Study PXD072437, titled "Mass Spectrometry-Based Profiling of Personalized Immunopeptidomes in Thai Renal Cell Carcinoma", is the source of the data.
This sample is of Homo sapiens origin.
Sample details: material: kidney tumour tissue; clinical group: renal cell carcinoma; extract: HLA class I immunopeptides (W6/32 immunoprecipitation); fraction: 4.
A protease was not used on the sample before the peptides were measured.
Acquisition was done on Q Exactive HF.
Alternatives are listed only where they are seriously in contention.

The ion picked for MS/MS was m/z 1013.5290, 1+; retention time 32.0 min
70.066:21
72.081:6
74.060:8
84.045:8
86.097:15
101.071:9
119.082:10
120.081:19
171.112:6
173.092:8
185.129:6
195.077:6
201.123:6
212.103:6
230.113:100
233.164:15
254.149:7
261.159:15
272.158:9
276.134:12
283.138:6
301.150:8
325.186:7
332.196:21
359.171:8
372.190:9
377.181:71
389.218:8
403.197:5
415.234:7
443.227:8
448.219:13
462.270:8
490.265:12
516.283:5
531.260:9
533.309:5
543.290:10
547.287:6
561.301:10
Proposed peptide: TQFIAVTAY
Match confidence: 98%
Elemental formula: C48H72N10O14
Precursor mass error: -1.2 ppm
Share of listed intensity explained: 75%
Measured neutral mass: 1012.522 Da
Labelled peaks:
| m/z | ion |
|---|---|
| 230.113 | b2 |
| 377.181 | b3 |
| 490.265 | b4 |
| 561.301 | b5 |
| 543.290 | b5-H2O |
| 74.060 | a1 |
| 462.270 | a4 |
| 533.309 | a5 |
| 171.112 | AV internal |
| 173.092 | TA internal |
| 185.129 | IA internal |
| 201.123 | VT internal |
| 233.164 | FI-CO internal |
| 254.149 | AVT-H2O internal |
| 261.159 | FI internal |
| 272.158 | AVT internal |
| 276.134 | QF internal |
| 332.196 | FIA internal |
| 389.218 | QFI internal |
| 72.081 | V immonium |
| 84.045 | Q-NH3 immonium |
| 86.097 | L/I immonium |
| 101.071 | Q immonium |
| 120.081 | F immonium |